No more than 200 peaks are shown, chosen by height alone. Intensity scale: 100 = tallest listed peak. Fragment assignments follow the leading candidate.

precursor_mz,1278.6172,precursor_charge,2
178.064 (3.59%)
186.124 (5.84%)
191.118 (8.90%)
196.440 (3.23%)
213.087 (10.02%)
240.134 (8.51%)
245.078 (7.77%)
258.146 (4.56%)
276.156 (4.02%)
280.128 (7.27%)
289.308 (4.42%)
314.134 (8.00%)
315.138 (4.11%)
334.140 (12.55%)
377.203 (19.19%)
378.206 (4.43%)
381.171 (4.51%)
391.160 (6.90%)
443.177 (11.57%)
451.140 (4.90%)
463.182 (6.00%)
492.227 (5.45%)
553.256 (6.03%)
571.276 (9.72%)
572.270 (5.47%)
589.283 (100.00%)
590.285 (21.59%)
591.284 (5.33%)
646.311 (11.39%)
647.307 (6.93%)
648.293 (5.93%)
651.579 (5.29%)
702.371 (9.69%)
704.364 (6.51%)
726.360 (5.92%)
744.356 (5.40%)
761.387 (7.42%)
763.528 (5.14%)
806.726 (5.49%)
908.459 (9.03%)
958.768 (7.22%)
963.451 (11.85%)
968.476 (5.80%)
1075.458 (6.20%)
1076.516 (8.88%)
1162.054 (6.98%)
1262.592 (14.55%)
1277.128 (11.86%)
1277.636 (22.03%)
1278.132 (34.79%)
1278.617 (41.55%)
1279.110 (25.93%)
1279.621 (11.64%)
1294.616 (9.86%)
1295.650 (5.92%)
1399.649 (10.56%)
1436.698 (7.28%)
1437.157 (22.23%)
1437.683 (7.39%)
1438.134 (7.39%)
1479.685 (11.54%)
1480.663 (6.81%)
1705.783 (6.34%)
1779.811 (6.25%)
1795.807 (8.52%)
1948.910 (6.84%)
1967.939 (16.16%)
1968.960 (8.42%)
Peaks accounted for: -
ID: not identified

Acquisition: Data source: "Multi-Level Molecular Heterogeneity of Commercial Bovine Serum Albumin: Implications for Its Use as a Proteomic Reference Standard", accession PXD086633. This sample is of Bos taurus origin. Recorded for this sample: material: commercial serum albumin preparation; commercial source: Merck-Sigma; extract: reduced, carbamidomethylated, trypsin digest. Protein cleavage by trypsin. MS/MS on Q Exactive, fragmentation by HCD.